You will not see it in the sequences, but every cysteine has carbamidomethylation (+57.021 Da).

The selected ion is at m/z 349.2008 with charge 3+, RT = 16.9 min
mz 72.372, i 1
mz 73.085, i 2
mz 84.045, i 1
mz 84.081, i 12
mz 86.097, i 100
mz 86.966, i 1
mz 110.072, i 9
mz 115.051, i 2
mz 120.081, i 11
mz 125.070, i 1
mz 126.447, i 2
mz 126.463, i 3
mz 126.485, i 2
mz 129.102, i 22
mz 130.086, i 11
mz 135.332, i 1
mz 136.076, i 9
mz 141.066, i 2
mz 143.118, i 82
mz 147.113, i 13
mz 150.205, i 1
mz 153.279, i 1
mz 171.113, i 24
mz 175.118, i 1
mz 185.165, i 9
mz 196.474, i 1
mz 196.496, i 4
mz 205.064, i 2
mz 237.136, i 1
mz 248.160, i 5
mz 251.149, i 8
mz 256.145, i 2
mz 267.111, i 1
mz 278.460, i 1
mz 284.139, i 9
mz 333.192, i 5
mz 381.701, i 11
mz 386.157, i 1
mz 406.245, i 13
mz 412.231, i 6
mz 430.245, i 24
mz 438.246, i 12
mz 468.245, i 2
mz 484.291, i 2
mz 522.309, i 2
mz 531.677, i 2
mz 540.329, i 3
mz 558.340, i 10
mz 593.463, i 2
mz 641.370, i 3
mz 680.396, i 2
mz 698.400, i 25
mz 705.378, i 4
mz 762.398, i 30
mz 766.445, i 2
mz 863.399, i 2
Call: AVIGM[Oxidation]KPWK
Confidence: 0.99
Formula: C49H80N12O11S
Precursor mass error: +1.5 ppm
Matched intensity: 81%
Source protein: amidase (SMACR_01628, A0A8S8ZWM5)
Position in protein: 270-278
Protein's organism: Sordaria macrospora
Precursor neutral mass: 1044.581 Da
Order not fixed by the main ion series: A1-V2
Fragment ions: immonium K-NH3 at 84.081; immonium L/I at 86.097; y1-H2O at 129.102; y1-NH3 at 130.086; a2 at 143.118; y1 at 147.113; b2 at 171.113; int. GM[Oxidation] at 205.064; int. PW-CO at 256.145; int. PW at 284.139; y2 at 333.192; y6++ at 381.701; y7-CH4SO++ at 406.245; y3-H2O at 412.231; y3 at 430.245; y7++ at 438.246; y4-H2O at 540.329; y4 at 558.340; y6-CH4SO at 698.400; y5 at 705.378; y6 at 762.398

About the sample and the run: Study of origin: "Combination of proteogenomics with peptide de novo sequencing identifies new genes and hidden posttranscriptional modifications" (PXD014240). Material from Sordaria macrospora was analysed. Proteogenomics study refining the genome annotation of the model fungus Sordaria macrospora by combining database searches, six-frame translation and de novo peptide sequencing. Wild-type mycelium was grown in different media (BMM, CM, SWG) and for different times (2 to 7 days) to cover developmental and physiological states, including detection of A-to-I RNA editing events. Proteolytic enzyme: trypsin.